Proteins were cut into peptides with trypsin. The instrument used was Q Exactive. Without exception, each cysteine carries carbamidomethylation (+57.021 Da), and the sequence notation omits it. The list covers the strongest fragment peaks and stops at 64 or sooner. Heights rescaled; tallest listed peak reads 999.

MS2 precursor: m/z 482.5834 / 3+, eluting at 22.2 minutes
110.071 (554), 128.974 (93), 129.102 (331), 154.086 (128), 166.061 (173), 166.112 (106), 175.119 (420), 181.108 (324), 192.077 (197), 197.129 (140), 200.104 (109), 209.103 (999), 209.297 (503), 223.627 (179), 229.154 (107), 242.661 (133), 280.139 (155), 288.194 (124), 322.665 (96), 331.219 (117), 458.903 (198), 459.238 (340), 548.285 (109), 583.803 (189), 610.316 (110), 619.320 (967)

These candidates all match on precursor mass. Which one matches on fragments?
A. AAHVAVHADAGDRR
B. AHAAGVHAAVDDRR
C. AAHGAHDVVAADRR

Pick B, AHAAGVHAAVDDRR.

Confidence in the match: 0.99
What each peak is: 110.071 Imm-H; 166.112 y2++; 175.119 y1; 181.108 a2; 200.104 int(AAG); 209.103 b2; 223.627 y3++; 280.139 b3; 322.665 b7++; 331.219 y2; 458.903 y13+++; 548.285 y10++; 583.803 y11++; 610.316 y12-H2O++; 619.320 y12++